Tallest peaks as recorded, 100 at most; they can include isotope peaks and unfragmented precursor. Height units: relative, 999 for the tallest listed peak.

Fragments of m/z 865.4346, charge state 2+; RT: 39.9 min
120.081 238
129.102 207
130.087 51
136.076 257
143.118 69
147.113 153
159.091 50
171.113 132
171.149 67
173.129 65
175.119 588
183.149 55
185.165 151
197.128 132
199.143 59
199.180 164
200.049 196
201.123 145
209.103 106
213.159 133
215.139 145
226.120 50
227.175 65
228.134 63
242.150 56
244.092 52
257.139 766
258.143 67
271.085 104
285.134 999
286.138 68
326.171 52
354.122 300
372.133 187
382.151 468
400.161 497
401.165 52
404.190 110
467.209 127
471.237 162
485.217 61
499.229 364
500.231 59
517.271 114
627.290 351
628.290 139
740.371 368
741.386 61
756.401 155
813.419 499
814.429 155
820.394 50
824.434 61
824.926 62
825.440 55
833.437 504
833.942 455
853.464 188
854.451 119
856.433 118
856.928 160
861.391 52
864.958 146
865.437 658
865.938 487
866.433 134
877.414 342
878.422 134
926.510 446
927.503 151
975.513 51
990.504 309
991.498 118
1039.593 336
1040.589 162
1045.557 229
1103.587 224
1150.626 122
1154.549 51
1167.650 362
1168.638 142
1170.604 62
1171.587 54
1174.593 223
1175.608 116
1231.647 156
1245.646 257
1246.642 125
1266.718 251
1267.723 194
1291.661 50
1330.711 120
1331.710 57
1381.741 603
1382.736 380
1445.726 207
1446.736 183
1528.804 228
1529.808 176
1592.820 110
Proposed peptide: HFDVQLLGGM(+15.99)VLNDR 99%
Molecular formula: C75H120N22O23S
Theoretical neutral mass: 1728.8617 Da
Precursor mass error: -4.1 ppm
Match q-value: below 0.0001
Measured neutral mass: 1728.855 Da
Peak annotations:
175.119 y1
404.190 y3
517.271 y4
820.394 y7
877.414 y8
990.504 y9
1103.587 y10
1231.647 y11
1330.711 y12
1445.726 y13
1592.820 y14
285.134 b2
400.161 b3
499.229 b4
627.290 b5
740.371 b6
853.464 b7
756.401 y7-CH4SO
813.419 y8-CH4SO
926.510 y9-CH4SO
1039.593 y10-CH4SO
1167.650 y11-CH4SO
1266.718 y12-CH4SO
1381.741 y13-CH4SO
1528.804 y14-CH4SO
382.151 b3-H2O
257.139 a2
471.237 a4
833.437 parent-CH4SO^2
856.433 parent-H2O^2
856.928 parent-NH3^2
865.437 parent^2
143.118 internal-LG-CO
171.113 internal-LG
185.165 internal-VL-CO
199.180 internal-LL-CO
213.159 internal-VL
227.175 internal-LL
228.134 internal-VQ
242.150 internal-QL
120.081 immonium F
258.143 a2 iso1
286.138 b2 iso1
401.165 b3 iso1
500.231 b4 iso1
628.290 b5 iso1
814.429 y8-CH4SO iso1
833.942 parent-CH4SO^2 iso1
865.938 parent^2 iso1
866.433 parent^2 iso2
878.422 y8 iso1
1040.589 y10-CH4SO iso1
1267.723 y12-CH4SO iso1
1331.710 y12 iso1
1382.736 y13-CH4SO iso1
1446.736 y13 iso1
1529.808 y14-CH4SO iso1

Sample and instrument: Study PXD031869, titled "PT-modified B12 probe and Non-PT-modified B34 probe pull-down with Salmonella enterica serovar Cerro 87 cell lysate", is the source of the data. Species of origin: Salmonella enterica subsp. enterica serovar Cerro. Sample conditions: strain: Cerro 87; material: cell lysate pull-down; medium: LB; treatment: PT-modified DNA probe B12 pull-down. The protease used was trypsin. The experiment used Q Exactive as its mass spectrometer.